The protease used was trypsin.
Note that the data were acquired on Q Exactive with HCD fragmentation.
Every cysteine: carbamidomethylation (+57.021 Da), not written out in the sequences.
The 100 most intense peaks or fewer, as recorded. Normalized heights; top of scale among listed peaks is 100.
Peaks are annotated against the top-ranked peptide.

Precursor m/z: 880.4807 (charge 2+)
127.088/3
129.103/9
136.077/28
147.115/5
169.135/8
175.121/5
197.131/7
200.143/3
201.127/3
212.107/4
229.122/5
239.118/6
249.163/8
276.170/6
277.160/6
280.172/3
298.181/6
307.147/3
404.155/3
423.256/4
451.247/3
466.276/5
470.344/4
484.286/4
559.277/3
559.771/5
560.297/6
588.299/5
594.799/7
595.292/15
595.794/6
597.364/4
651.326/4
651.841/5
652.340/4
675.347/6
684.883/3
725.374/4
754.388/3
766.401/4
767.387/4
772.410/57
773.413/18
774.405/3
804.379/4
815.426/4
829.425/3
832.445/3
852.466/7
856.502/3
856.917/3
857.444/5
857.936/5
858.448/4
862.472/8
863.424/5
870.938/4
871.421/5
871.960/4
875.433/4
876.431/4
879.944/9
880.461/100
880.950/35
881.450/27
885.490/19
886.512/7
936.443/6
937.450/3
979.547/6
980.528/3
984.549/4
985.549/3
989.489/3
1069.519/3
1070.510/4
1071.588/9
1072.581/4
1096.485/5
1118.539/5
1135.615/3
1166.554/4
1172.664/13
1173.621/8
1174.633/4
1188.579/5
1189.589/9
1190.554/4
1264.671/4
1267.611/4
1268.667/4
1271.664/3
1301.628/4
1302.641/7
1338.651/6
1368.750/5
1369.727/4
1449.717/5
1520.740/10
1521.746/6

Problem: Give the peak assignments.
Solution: 129.103 y1-H2O+ | 136.077 imm(Y) | 147.115 y1+ | 201.127 a2+ | 229.122 b2+ | 307.147 y2+ | 560.297 y5-H2O+ | 588.299 b5+ | 597.364 internal PVTSVL | 675.347 y6+ | 684.883 y13++ | 754.388 y7-H2O+ | 766.401 y14++ | 772.410 y7+ | 773.413 y7+ iso1 | 815.426 y15-NH3++ | 857.444 b8-H2O+ | 858.448 b8-H2O+ iso1 | 871.960 p-NH3++ | 885.490 y8+ | 984.549 y9+ | 985.549 y9+ iso1 | 1071.588 y10+ | 1368.750 y13+

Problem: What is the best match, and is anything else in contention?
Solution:
1. LDYPVTSVLPPASLCK (prob. 99%)

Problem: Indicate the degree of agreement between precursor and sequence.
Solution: Expected m/z 880.4686; deviation +13.8 ppm.

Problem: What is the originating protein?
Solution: Pituitary tumor-transforming gene 1 protein-interacting protein (PTTG1IP, P53801), residues 67 to 82.